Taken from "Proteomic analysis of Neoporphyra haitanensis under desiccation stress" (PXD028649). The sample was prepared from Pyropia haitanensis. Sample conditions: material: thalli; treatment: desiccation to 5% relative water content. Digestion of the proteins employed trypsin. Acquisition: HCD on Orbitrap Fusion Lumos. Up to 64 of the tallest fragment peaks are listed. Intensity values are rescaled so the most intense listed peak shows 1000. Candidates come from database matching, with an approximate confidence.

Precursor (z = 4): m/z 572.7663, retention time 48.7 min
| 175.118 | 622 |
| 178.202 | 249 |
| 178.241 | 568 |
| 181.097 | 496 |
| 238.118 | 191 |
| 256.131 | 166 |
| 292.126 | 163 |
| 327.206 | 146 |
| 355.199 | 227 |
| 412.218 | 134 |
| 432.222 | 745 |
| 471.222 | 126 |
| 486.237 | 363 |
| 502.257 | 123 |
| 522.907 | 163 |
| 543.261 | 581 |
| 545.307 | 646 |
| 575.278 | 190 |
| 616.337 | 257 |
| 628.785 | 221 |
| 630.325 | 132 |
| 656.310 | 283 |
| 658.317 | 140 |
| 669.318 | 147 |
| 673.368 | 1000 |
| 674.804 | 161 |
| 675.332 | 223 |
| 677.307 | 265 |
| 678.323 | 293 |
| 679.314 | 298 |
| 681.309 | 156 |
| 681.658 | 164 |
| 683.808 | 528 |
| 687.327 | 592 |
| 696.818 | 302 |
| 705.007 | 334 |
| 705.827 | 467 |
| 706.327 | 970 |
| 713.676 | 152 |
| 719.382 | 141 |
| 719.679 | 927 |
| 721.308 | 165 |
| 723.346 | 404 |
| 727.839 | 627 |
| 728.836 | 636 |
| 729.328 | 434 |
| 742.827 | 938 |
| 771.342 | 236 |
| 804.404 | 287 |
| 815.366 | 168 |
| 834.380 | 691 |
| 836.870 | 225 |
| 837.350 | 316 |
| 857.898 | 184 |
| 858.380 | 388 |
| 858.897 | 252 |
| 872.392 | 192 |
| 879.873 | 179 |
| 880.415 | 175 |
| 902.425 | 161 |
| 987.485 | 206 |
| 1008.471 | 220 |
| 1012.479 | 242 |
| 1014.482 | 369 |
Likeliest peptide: MPSAVGYQPTLATEMGALQER plus a calcium ion in place of two protons (+37.947 Da), site not determined - very likely, 90%
Peak labels:
| 175.118 | 622 | "y1"
| 178.202 | 249 | "unknown"
| 178.241 | 568 | "unknown"
| 181.097 | 496 | "unknown"
| 238.118 | 191 | "internal-PSA-H2O"
| 256.131 | 166 | "internal-PSA"
| 292.126 | 163 | "unknown"
| 327.206 | 146 | "unknown"
| 355.199 | 227 | "internal-PSAV"
| 412.218 | 134 | "internal-PSAVG"
| 432.222 | 745 | "y3"
| 471.222 | 126 | "unknown"
| 486.237 | 363 | "b5"
| 502.257 | 123 | "unknown"
| 522.907 | 163 | "unknown"
| 543.261 | 581 | "b6"
| 545.307 | 646 | "y4"
| 575.278 | 190 | "unknown"
| 616.337 | 257 | "y5"
| 628.785 | 221 | "y11^2+"
| 630.325 | 132 | "unknown"
| 656.310 | 283 | "unknown"
| 658.317 | 140 | "unknown"
| 669.318 | 147 | "unknown"
| 673.368 | 1000 | "y6"
| 674.804 | 161 | "unknown"
| 675.332 | 223 | "unknown"
| 677.307 | 265 | "unknown"
| 678.323 | 293 | "unknown"
| 679.314 | 298 | "y12^2+"
| 681.309 | 156 | "unknown"
| 681.658 | 164 | "unknown"
| 683.808 | 528 | "unknown"
| 687.327 | 592 | "unknown"
| 696.818 | 302 | "unknown"
| 705.007 | 334 | "unknown"
| 705.827 | 467 | "unknown"
| 706.327 | 970 | "b7"
| 713.676 | 152 | "unknown"
| 719.382 | 141 | "unknown"
| 719.679 | 927 | "unknown"
| 721.308 | 165 | "unknown"
| 723.346 | 404 | "unknown"
| 727.839 | 627 | "y13^2+"
| 728.836 | 636 | "unknown"
| 729.328 | 434 | "unknown"
| 742.827 | 938 | "unknown"
| 771.342 | 236 | "unknown"
| 804.404 | 287 | "y7"
| 815.366 | 168 | "unknown"
| 834.380 | 691 | "b8"
| 836.870 | 225 | "unknown"
| 837.350 | 316 | "unknown"
| 857.898 | 184 | "unknown"
| 858.380 | 388 | "unknown"
| 858.897 | 252 | "unknown"
| 872.392 | 192 | "unknown"
| 879.873 | 179 | "unknown"
| 880.415 | 175 | "unknown"
| 902.425 | 161 | "unknown"
| 987.485 | 206 | "unknown"
| 1008.471 | 220 | "unknown"
| 1012.479 | 242 | "unknown"
| 1014.482 | 369 | "b10-H2O"